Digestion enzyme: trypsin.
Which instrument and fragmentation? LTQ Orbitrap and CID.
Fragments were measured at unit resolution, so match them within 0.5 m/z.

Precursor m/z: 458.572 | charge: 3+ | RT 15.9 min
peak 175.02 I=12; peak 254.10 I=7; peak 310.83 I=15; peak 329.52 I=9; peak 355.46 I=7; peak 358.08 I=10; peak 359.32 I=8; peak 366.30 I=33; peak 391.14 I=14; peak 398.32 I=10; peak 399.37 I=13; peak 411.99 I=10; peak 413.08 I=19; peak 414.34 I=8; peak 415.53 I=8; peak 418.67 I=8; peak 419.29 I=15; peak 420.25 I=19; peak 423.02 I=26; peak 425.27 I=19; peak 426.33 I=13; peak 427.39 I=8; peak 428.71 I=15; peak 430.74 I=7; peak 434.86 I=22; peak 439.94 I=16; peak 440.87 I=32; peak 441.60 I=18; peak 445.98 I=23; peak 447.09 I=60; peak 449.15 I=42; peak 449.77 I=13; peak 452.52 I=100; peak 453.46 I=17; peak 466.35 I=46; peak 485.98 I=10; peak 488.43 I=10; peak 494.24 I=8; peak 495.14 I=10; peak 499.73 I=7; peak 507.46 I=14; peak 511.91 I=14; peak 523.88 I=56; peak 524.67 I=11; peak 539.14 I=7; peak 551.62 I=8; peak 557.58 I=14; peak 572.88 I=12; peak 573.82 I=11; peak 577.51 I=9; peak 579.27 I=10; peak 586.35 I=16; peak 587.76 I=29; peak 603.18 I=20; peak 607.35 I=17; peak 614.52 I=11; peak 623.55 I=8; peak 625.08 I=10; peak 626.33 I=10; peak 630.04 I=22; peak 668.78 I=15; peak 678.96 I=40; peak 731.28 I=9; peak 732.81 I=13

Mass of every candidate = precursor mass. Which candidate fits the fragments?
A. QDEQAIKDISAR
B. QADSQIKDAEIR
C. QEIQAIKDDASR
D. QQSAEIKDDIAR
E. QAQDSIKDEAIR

(E)
Looking at matched b and y ions, we get 3 for A, 8 for B, 3 for C, 4 for D and 11 for E.

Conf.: almost certain, 99%
Matched peaks: p-H2O^3 at 452.52 | y9^2 at 523.88 | y8^2 at 466.35 | y6^2 at 366.30 | y10^2 at 587.76 | y7^2 at 423.02 | y5 at 603.18 | y1 at 175.02 | y4 at 488.43 | y6 at 731.28 | y11^2 at 623.55